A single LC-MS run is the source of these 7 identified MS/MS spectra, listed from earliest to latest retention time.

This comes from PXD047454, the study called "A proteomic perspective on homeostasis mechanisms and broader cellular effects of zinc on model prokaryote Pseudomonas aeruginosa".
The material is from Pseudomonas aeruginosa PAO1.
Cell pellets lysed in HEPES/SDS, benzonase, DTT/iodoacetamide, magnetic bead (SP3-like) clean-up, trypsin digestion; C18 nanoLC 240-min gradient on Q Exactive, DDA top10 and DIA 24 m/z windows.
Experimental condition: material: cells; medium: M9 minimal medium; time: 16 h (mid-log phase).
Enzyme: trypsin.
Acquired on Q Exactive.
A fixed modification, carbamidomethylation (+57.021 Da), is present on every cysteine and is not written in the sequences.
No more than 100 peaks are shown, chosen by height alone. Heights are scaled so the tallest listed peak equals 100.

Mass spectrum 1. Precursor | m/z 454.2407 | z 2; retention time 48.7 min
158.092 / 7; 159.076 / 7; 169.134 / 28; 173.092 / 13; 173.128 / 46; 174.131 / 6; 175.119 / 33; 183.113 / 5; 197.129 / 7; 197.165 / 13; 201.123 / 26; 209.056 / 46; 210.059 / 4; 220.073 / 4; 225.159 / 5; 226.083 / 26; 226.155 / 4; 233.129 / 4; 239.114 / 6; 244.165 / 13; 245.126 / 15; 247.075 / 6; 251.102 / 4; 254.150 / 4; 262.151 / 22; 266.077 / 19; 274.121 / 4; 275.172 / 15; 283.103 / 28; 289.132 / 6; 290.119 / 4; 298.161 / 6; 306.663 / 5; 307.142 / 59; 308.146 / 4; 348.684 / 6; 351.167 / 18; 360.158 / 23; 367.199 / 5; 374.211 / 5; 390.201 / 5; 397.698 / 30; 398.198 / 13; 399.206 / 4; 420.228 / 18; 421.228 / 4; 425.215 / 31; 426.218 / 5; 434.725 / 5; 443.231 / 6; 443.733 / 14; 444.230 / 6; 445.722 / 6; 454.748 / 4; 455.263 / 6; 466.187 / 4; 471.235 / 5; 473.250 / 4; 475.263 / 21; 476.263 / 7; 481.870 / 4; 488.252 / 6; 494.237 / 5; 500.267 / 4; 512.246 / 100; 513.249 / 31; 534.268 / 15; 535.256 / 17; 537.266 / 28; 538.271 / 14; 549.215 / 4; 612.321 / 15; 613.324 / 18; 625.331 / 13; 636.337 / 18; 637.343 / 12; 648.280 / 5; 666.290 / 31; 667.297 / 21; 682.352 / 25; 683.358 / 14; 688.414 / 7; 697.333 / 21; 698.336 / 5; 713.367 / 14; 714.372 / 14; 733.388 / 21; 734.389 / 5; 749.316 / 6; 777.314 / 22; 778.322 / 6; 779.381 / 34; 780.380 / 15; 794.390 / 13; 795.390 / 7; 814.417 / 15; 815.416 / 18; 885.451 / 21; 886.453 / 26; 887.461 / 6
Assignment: KLMDICK
Posterior probability: 0.99
Formula: C38H70N10O11S2
Mass error: +0.2 ppm
Organism: Pseudomonas aeruginosa
Peak assignments: 307.142 y2, 420.228 y3, 535.256 y4, 666.290 y5, 779.381 y6, 488.252 b4, 289.132 y2-H2O, 290.119 y2-NH3, 648.280 y5-H2O, 225.159 b2-NH3, 471.235 b4-NH3, 445.722 prec-NH3^2+, 308.146 y2 13C, 421.228 y3 13C, 667.297 y5 13C, 780.380 y6 13C
Likely co-fragmented peptide: GTLSIATTHTQAR [z=3] - 159.076 b2, 175.119 y1, 374.211 y3, 475.263 y4, 612.321 y5, 713.367 y6, 814.417 y7, 885.451 y8

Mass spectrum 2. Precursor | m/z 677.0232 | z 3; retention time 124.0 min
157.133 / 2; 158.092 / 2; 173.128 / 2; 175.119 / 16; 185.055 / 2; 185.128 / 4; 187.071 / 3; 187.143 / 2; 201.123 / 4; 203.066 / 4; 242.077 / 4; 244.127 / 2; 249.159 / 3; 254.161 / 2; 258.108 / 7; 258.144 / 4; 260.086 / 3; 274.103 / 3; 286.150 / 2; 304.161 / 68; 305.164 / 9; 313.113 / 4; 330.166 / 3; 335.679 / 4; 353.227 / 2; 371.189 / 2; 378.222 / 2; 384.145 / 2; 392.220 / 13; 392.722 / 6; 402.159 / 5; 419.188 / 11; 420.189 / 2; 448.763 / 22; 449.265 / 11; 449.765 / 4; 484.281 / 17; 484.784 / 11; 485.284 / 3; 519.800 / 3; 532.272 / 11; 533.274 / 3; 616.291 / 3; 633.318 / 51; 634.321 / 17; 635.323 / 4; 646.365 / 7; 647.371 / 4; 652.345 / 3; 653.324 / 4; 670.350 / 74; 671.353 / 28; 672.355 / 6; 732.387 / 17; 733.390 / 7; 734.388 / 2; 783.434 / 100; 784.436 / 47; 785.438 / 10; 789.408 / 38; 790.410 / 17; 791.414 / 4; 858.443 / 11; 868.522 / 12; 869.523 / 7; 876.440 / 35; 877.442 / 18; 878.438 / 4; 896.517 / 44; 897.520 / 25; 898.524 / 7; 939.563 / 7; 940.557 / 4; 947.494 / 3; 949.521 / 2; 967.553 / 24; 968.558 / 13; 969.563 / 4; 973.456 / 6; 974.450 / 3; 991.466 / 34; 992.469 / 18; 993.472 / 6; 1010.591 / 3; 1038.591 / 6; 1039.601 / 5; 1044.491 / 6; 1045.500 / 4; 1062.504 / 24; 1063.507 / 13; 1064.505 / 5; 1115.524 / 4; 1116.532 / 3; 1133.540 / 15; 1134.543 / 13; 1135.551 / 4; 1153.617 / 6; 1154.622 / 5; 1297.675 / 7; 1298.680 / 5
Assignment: RPVTTDLLAADSGVTLDER
Posterior probability: 0.99
Formula: C85H145N25O32
Mass error: -0.5 ppm
Organism: Pseudomonas aeruginosa
Peak assignments: 175.119 y1, 304.161 y2, 419.188 y3, 532.272 y4, 633.318 y5, 732.387 y6, 789.408 y7, 876.440 y8, 991.466 y9, 1062.504 y10, 1133.540 y11, 254.161 b2, 353.227 b3, 670.350 b6, 335.679 b6^2+, 783.434 b7, 392.220 b7^2+, 896.517 b8, 448.763 b8^2+, 967.553 b9, 484.281 b9^2+, 1038.591 b10, 519.800 b10^2+, 1153.617 b11, 1297.675 b13, 158.092 y1-NH3, 286.150 y2-H2O, 402.159 y3-NH3, 616.291 y5-NH3, 973.456 y9-H2O, 1044.491 y10-H2O, 1115.524 y11-H2O, 652.345 b6-H2O, 653.324 b6-NH3, 868.522 a8, 939.563 a9, 1010.591 a10, 157.133 int(LA-CO), 173.128 int(VT-CO), 185.055 int(DS-H2O), 185.128 int(LA), 187.071 int(AD), 201.123 int(VT), 203.066 int(DS), 242.077 int(DSG-H2O), 244.127 int(SGV), 258.108 int(AAD), 258.144 int(GVT), 260.086 int(DSG), 274.103 int(ADS), 330.166 int(TDL), 371.189 int(LAAD), 305.164 y2 13C, 392.722 b7^2+ 13C, 420.189 y3 13C, 449.265 b8^2+ 13C, 449.765 b8^2+ 13C2, 484.784 b9^2+ 13C, 485.284 b9^2+ 13C2, 533.274 y4 13C, 634.321 y5 13C, 635.323 y5 13C2, 671.353 b6 13C, 672.355 b6 13C2, 733.390 y6 13C, 734.388 y6 13C2, 784.436 b7 13C, 785.438 b7 13C2, 790.410 y7 13C, 791.414 y7 13C2, 869.523 a8 13C, 877.442 y8 13C, 878.438 y8 13C2, 897.520 b8 13C, 898.524 b8 13C2, 968.558 b9 13C, 969.563 b9 13C2, 974.450 y9-H2O 13C, 992.469 y9 13C, 993.472 y9 13C2, 1039.601 b10 13C, 1045.500 y10-H2O 13C, 1063.507 y10 13C, 1064.505 y10 13C2, 1116.532 y11-H2O 13C, 1134.543 y11 13C, 1135.551 y11 13C2, 1154.622 b11 13C, 1298.680 b13 13C

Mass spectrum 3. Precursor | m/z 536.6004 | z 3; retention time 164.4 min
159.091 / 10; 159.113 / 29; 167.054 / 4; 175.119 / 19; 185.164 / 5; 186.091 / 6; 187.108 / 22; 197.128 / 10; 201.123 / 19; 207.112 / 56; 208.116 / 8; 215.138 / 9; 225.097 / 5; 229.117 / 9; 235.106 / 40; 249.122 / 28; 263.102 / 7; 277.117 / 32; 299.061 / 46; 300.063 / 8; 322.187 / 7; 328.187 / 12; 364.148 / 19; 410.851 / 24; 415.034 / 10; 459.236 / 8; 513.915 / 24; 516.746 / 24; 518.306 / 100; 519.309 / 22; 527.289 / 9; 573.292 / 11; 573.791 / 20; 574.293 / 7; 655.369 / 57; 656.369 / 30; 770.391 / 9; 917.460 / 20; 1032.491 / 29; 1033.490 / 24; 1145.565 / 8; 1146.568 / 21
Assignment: VSFEIDFDHPVFR
Posterior probability: 0.99
Formula: C76H106N18O21
Mass error: +0.9 ppm
Organism: Pseudomonas aeruginosa
Peak assignments: 175.119 y1, 322.187 y2, 518.306 y4, 655.369 y5, 328.187 y5^2+, 770.391 y6, 917.460 y7, 459.236 y7^2+, 1032.491 y8, 516.746 y8^2+, 1145.565 y9, 573.292 y9^2+, 187.108 b2, 159.113 a2, 197.128 int(PV), 201.123 int(ID-CO), 207.112 int(SF-CO), 229.117 int(ID), 235.106 int(SF), 249.122 int(FE-CO), 263.102 int(DF), 277.117 int(FE), 364.148 int(SFE), 208.116 int(SF-CO) 13C, 519.309 y4 13C, 656.369 y5 13C, 1033.490 y8 13C

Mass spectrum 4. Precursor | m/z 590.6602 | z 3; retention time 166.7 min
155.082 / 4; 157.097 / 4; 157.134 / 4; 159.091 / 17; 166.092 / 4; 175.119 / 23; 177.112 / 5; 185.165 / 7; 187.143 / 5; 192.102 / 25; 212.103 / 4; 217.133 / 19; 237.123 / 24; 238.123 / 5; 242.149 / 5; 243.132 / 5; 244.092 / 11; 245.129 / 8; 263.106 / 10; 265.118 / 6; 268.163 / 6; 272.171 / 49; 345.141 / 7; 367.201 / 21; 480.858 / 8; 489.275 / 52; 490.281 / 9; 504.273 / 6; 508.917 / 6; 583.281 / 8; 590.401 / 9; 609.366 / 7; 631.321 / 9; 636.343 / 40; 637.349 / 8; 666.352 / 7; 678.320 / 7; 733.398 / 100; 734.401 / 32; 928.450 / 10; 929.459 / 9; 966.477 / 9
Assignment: VKNPGLWELPFGVSAR
Posterior probability: 0.90
Formula: C83H128N22O21
Mass error: -2.1 ppm
Organism: Pseudomonas aeruginosa
Peak assignments: 175.119 y1, 489.275 y5, 636.343 y6, 733.398 y7, 367.201 y7^2+, 666.352 y12^2+, 609.366 b6, 155.082 int(PG), 157.097 int(GV), 212.103 int(NP), 217.133 int(PF-CO), 243.132 int(EL), 245.129 int(PF), 268.163 int(PGL), 583.281 int(PGLWE), 159.091 immonium W, 490.281 y5 13C, 637.349 y6 13C, 734.401 y7 13C

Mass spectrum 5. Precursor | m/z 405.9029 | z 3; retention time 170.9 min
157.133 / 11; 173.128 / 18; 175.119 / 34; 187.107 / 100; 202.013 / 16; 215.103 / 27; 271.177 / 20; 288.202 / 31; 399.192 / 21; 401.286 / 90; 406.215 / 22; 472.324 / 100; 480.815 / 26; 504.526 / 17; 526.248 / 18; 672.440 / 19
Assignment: DVESLSLAILR
Posterior probability: 0.99
Formula: C53H94N14O18
Mass error: -0.1 ppm
Organism: Pseudomonas aeruginosa
Peak assignments: 175.119 y1, 288.202 y2, 401.286 y3, 472.324 y4, 672.440 y6, 215.103 b2, 271.177 y2-NH3, 526.248 b5-H2O, 187.107 a2

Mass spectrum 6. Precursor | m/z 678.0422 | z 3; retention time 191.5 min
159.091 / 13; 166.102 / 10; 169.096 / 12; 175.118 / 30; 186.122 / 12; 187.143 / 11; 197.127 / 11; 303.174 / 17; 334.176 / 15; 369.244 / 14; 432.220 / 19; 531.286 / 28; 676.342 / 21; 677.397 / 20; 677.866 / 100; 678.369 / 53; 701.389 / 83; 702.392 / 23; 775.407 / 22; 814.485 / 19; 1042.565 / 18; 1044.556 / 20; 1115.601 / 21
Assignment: GLYLAGTQLATELGLVEGAR
Posterior probability: 0.90
Formula: C90H150N24O29
Mass error: +2.3 ppm
Organism: Pseudomonas aeruginosa
Peak assignments: 175.118 y1, 303.174 y3, 432.220 y4, 531.286 y5, 701.389 y7, 814.485 y8, 1044.556 y10, 1115.601 y11, 334.176 b3, 702.392 y7 13C

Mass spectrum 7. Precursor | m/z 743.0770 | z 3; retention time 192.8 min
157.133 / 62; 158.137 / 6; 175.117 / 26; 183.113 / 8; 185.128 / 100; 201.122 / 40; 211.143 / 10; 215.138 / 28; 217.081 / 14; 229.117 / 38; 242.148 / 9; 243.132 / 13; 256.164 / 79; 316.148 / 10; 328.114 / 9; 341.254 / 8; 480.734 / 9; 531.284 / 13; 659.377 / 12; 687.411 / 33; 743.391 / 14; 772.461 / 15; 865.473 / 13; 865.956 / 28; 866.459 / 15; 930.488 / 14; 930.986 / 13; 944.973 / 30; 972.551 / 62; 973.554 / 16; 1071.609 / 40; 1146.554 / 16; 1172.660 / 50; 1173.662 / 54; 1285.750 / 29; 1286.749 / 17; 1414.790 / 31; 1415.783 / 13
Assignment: LAALESEVELTVAEIKEINR
Posterior probability: 0.99
Formula: C97H167N25O34
Mass error: -0.7 ppm
Organism: Pseudomonas aeruginosa
Peak assignments: 175.117 y1, 531.284 y4, 659.377 y5, 772.461 y6, 972.551 y8, 1071.609 y9, 1172.660 y10, 1285.750 y11, 1414.790 y12, 865.473 y15^2+, 185.128 b2, 256.164 b3, 157.133 a2, 183.113 int(TV-H2O), 201.122 int(TV), 215.138 int(LT), 217.081 int(ES), 229.117 int(EV), 243.132 int(LE), 316.148 int(SEV), 158.137 a2 13C, 973.554 y8 13C, 1173.662 y10 13C, 1286.749 y11 13C, 1415.783 y12 13C